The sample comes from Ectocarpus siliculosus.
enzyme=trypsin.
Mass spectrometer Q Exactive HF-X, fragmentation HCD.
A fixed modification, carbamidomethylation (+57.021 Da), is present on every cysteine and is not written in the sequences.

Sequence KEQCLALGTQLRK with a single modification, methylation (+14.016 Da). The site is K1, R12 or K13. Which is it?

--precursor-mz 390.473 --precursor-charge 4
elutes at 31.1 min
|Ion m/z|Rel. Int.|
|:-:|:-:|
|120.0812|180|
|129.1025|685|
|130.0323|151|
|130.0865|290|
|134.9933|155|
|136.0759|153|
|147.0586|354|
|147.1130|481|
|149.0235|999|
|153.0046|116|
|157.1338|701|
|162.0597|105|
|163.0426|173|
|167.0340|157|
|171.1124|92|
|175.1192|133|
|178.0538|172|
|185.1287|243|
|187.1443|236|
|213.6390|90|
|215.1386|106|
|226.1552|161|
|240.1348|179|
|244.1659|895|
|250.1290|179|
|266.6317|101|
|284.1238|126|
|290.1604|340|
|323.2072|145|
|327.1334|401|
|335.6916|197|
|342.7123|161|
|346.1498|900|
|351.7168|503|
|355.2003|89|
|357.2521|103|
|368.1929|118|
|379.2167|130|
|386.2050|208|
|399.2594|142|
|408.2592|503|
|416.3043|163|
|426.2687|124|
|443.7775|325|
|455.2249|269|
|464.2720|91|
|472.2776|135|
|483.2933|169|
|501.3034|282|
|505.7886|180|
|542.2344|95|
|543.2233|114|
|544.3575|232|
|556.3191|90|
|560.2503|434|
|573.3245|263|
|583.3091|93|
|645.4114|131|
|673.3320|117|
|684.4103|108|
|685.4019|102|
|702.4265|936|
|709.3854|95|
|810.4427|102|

A modification at K1 accounts for y6^2+ at 351.7168, y7^2+ at 408.2592 and y6 at 702.4265, whereas one at R12 does not. y6^2+ at 351.7168, y7^2+ at 408.2592 and y6 at 702.4265 can be matched with the modification on K1, but not with it on K13. The position is K1, as in K[Methyl]EQCLALGTQLRK.

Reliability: 98%
Peak identities:
- y1-18, 129.10
- y1-17, 130.09
- y1, 147.11
- a2, 244.17
- y5^2+, 323.21
- y6-18^2+, 342.71
- y6^2+, 351.72
- y7^2+, 408.26
- y8^2+, 443.78
- b4-18, 542.23
- b4-17, 543.22
- y4, 544.36
- b4, 560.25
- y5, 645.41
- b5, 673.33
- y6-18, 684.41
- y6-17, 685.40
- y6, 702.43